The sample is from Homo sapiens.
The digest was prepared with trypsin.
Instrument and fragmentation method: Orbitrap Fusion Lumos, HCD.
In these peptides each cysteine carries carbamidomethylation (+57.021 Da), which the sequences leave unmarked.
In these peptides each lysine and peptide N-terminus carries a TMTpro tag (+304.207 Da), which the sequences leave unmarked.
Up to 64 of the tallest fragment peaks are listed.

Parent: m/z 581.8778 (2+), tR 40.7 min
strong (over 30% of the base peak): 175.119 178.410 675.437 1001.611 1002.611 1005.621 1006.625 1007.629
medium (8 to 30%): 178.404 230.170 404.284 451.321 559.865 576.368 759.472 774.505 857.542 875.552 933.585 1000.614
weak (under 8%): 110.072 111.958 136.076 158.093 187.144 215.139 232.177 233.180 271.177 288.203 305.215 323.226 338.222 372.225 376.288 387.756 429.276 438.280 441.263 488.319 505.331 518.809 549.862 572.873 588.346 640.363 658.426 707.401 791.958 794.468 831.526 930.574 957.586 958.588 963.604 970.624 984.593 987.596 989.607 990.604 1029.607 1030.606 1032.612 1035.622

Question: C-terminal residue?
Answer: The residue is arginine (R).

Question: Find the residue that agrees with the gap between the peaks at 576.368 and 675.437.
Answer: The peaks are 99.069 apart, matching valine (V) with residue mass 99.068.

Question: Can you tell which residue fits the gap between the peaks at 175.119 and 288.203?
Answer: The separation is 113.084, consistent with leucine or isoleucine (L/I) at residue mass 113.084.

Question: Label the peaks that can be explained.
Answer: y1 at 175.119, b4 at 675.437, y7 at 759.472, b3 at 576.368, b5 at 774.505, b1 at 404.284, b6 at 875.552, b6-H2O at 857.542, precursor-H2O++ at 572.873, whole tag at 305.215, a1 at 376.288, y3-NH3 at 372.225, y2-NH3 at 271.177, y6 at 658.426, y2 at 288.203, b2 at 505.331, y1-NH3 at 158.093, b7-H2O at 970.624, y4 at 488.319

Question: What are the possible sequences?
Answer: VTAVVTLR, firm, 99%